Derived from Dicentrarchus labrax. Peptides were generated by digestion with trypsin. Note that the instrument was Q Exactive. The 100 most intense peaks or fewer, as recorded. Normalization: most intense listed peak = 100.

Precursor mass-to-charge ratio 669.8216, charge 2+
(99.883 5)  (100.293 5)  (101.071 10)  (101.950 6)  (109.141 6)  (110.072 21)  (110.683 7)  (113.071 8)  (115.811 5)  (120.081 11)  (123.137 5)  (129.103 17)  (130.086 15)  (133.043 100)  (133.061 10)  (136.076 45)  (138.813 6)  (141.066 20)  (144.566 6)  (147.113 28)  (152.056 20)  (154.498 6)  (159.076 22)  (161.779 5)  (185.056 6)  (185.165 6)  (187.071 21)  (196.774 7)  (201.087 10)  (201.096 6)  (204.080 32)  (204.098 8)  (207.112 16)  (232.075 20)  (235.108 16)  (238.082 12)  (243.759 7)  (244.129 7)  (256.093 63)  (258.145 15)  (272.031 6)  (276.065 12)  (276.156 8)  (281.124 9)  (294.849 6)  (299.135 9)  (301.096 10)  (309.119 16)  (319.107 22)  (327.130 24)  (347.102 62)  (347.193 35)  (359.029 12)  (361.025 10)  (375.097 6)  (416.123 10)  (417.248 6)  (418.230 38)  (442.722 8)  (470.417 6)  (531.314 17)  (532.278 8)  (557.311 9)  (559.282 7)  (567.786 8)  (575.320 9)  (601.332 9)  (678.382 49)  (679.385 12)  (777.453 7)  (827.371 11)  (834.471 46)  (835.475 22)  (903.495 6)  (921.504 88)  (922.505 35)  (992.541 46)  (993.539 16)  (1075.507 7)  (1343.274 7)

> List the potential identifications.
#1 ADC(+57.02)ASGVFLAAEK (confidence 0.99)

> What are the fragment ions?
  147.113 y1
  276.156 y2
  347.193 y3
  418.230 y4
  531.314 y5
  678.382 y6
  777.453 y7
  834.471 y8
  921.504 y9
  992.541 y10
  187.071 b2
  347.102 b3
  129.103 y1-H2O
  130.086 y1-NH3
  258.145 y2-H2O
  903.495 y9-H2O
  567.786 y11-H2O²⁺
  159.076 a2
  319.107 a3
  201.087 int. AE
  204.080 int. C(+57.02)A-CO
  232.075 int. C(+57.02)A
  244.129 int. SGV
  276.065 int. DC(+57.02)
  417.248 int. GVFL
  120.081 imm. F
  133.043 imm. C(cam)
  679.385 y6 isotope
  835.475 y8 isotope
  922.505 y9 isotope
  993.539 y10 isotope